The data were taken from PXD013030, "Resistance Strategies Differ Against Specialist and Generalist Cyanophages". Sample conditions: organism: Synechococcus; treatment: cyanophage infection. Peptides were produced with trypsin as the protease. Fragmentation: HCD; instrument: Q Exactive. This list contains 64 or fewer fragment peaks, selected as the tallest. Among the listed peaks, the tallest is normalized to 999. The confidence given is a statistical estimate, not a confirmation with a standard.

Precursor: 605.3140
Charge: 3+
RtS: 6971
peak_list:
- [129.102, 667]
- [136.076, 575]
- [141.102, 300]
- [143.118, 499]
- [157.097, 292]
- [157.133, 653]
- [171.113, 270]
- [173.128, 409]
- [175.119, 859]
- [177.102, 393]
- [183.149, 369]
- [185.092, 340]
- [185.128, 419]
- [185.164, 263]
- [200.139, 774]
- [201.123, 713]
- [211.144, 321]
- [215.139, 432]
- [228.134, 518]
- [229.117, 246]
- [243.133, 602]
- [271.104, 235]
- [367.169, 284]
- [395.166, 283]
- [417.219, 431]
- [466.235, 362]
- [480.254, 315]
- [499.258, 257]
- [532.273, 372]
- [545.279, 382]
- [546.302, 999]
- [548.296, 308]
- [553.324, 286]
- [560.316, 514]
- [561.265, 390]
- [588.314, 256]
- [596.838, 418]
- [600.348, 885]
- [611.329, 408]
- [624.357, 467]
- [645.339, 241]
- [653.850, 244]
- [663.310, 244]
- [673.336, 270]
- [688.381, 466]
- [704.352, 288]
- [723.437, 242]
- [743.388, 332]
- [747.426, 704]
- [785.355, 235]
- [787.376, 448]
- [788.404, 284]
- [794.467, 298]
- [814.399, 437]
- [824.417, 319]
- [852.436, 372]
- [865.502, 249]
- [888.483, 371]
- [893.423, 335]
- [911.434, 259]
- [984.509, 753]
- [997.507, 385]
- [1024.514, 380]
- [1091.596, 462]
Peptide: LEVINM[Oxidation]TPLNQQGQGR - high
Share of listed intensity explained: 15%
Bond coverage: 7 of 15
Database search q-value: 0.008
Order not fixed by the main ion series: L1-E2, V3-T7, P8-L9, G13-G15
Annotation:
y1: 175.119
a2: 215.139
b2: 243.133
y4: 417.219
y9²⁺: 499.258
y5: 545.279
y6: 673.336
y7: 787.376
y9: 997.507